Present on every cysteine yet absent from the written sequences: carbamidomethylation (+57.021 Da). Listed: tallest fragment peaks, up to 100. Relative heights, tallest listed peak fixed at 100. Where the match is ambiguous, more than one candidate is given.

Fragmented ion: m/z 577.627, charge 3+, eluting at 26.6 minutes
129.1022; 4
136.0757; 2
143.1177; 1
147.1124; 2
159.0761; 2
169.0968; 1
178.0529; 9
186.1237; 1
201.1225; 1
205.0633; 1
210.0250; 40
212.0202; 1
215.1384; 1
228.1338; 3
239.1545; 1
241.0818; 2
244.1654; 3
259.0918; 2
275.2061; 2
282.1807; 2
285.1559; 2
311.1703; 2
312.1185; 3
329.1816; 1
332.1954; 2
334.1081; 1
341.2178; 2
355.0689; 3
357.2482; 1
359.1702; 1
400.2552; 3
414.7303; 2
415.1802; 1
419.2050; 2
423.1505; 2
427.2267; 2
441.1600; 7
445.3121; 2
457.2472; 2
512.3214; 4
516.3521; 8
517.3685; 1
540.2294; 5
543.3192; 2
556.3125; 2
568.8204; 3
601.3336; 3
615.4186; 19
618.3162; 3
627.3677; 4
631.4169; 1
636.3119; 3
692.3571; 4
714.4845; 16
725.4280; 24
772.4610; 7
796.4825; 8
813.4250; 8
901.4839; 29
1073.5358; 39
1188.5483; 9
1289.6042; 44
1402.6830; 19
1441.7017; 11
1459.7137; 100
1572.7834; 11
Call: TGLGLTDGDAGEALRER (fairly confident)
Chemical formula: C70H119N23O28
Monoisotopic mass: 1729.8595 Da
Matched intensity: 58%
From protein: Armadillo-like repeats domain-containing protein (CHLRE_09g402950v5, A0A2K3DCP5)
Residues: 300-316
Organism: Chlamydomonas reinhardtii
Neutral mass: 1729.859 Da
Stretches of unproven order: T1-G2, G8-D9, A10-R17
Peaks accounted for: 1459.71 is y14; 1289.60 is y12; 1073.54 is y10; 901.48 is y8; 1402.68 is y13; 1441.70 is y14-H2O; 1572.78 is y15; 1188.55 is y11; 813.43 is y7-NH3; 627.37 is y5-NH3; 636.31 is y12-H2O 2+; 244.17 is a3; 228.13 is int. GLG; 556.31 is y4-NH3; 159.08 is b2; 543.32 is b6; 311.17 is b4-H2O; 341.22 is int. GLGL; 215.14 is int. LT; 329.18 is b4

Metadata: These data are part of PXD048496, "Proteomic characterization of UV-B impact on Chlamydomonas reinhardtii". Derived from Chlamydomonas reinhardtii. Cells disrupted with glass beads; membrane-enriched pellet solubilized in SDS/Laemmli, stacked in NuPAGE gel, in-gel trypsin digestion; nanoLC-MS/MS on a C18 column with 120-min gradient, Q Exactive HF, label-free. Conditions of this sample: material: cells, membrane-enriched pellet; treatment: control (UV-B blocked); time: 16 h; medium: High Salt Medium. Digestion enzyme: trypsin. Data were collected on Q Exactive HF.